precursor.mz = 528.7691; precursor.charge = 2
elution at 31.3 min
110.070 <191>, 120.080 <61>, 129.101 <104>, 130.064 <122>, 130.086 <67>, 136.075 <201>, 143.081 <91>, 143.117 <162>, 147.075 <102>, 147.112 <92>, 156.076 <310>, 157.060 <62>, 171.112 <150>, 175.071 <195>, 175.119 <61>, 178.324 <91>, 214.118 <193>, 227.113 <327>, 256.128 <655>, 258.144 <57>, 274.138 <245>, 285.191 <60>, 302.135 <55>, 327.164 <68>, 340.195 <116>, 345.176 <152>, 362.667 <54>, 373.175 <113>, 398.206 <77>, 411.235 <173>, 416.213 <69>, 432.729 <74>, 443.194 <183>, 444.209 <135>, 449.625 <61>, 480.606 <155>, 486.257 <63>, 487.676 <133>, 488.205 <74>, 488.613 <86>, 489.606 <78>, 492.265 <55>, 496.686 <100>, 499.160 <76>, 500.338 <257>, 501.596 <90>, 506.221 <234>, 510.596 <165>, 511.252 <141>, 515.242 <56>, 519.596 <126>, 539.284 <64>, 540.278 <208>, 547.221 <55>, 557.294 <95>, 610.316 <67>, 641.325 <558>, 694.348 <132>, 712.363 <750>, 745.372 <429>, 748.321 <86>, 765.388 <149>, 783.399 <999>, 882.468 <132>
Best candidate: SSVAATEAIAH
Reliability: secure
Precursor error: -1.0 ppm
Explained intensity: 59%
Cleavages seen: 9 of 10
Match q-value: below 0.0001
Peptide ends: one end was not made by the enzyme
Order taken from the database: none
Peak assignments: {"783.40": "y8", "712.36": "y7", "256.13": "b3-H2O", "641.33": "y6", "227.11": "y2", "156.08": "y1", "274.14": "b3", "540.28": "y5", "175.07": "b2", "110.07": "imm(H)", "411.24": "y4", "143.12": "VA-CO internal", "345.18": "b4", "171.11": "VA internal", "765.39": "y8-H2O", "882.47": "y9", "694.35": "y7-H2O", "340.20": "y3", "147.08": "a2", "143.08": "AA internal", "398.21": "b5-H2O", "432.73": "y9-H2O^2", "416.21": "b5", "327.16": "b4-H2O", "157.06": "b2-H2O", "258.14": "SVA internal", "302.14": "ATE internal"}

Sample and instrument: Species listed for the study: Yarrowia lipolytica and Rhodotorula toruloides. Protease for the digest: trypsin. Fragmented using HCD.